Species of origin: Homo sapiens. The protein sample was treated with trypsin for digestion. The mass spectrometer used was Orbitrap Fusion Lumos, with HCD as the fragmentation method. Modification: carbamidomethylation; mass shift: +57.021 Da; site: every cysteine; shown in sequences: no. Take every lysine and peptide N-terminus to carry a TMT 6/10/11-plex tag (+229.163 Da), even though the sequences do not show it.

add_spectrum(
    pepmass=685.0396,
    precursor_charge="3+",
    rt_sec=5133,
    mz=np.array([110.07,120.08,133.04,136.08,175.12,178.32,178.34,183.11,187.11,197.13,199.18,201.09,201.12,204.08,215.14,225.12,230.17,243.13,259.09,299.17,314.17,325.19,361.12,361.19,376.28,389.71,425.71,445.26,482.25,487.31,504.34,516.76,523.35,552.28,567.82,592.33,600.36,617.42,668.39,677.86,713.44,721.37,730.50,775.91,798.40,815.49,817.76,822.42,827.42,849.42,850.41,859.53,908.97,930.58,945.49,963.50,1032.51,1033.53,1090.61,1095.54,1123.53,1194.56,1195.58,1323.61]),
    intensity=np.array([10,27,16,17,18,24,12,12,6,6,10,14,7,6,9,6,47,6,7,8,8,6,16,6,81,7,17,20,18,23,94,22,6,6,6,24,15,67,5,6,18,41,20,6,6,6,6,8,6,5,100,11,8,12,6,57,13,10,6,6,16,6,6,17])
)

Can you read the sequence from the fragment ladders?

The precursor has m/z 685.0396 and charge 3+, which gives a neutral mass of 2052.097 Da.

From the C-terminus, the y series, with water plus one proton (19.018) as its origin:
y1 376.28: +357.26 = K(+229.16)
y2 504.34: +128.06 = Q
y3 617.42: +113.08 = L/I
y4 730.50: +113.08 = L/I
y6 930.58: +200.08 = possibly A + E (order not shown)
y7 1090.61: +160.03 = C(+57.02)
End of the y ladder to MH+: 962.49 = a gap, left open

b series from the N-terminal end, starting value H+ (1.007):
b2 445.26: +444.25 = possibly N + T, or Q + S, after taking off the terminal +229.16 (order not shown)
b3 592.33: +147.07 = F
b4 721.37: +129.04 = E
b5 850.41: +129.04 = E
b6 963.50: +113.09 = L/I
b7 1123.53: +160.03 = C(+57.02)
b8 1194.56: +71.03 = A
b9 1323.61: +129.05 = E

So far the sequence reads [gap 444.25]FEELCAELLQK, with masses in place of the unread parts. Leu and Ile weigh the same, so both are written L.

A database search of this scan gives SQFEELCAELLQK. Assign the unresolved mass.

Gap 444.25 -> (tmt)-SQ (444.254)
Total: 2052.097 Da calculated, 2052.097 Da from the precursor.

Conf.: very high, 99%
Fragment assignments: 120.08 imm(F), 133.04 imm(C(cam)), 201.09 internal AE, 215.14 internal EL-CO, 225.12 internal EL-H2O, 230.17 tag ion, 243.13 internal EL, 259.09 internal EE, 314.17 internal AEL, 361.12 internal CAE, 376.28 y1, 445.26 b2, 487.31 y2-NH3, 504.34 y2, 592.33 b3, 617.42 y3, 721.37 b4, 730.50 y4, 822.42 a5, 850.41 b5, 930.58 y6, 945.49 b6-H2O, 963.50 b6, 1090.61 y7, 1095.54 a7, 1123.53 b7, 1194.56 b8, 1323.61 b9